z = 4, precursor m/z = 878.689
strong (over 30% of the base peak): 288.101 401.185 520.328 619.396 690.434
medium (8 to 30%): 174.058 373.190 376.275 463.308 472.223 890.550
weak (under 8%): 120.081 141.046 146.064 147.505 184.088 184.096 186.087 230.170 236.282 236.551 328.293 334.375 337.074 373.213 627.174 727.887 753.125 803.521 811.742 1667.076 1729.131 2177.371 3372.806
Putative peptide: [Acetyl]-MNLASQSGEAGAGQLLFANFNQDNTSLAVGSK[TMT6plex]
Reliability: very likely
Modified residues: acetylation on the N-terminus and a TMT 6/10/11-plex tag on K32
Chemical formula: C147[13C]4H240N41[15N]O52S
Monoisotopic mass: 3510.7252 Da
Share of listed intensity explained: 88%
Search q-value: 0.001
Protein: Isoform 2 of WD repeat domain phosphoinositide-interacting protein 2 (WIPI2, Q9Y4P8-2)
Residues whose order the peaks leave open: S5-T25
Fragment matches:
mz,ion
520.328,y3
288.101,b2
619.396,y4
401.185,b3
690.434,y5
463.308,y2
373.190,a3
376.275,y1
174.058,b1
472.223,b4
890.550,y7
120.081,Imm-F
230.170,intact tag
146.064,a1
803.521,y6
186.087,GQ internal

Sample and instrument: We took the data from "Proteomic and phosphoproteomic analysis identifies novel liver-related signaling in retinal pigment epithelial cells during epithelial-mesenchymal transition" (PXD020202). Species of origin: Homo sapiens. Experimental condition: strain: hiPSC-derived retinal pigment epithelium (from IMR-90 fibroblast iPSCs); material: cells. Digestion was done with trypsin. The instrument used was Q Exactive. These are deconvoluted peaks, so an ion of higher charge, the precursor included, can appear at its 1+ m/z.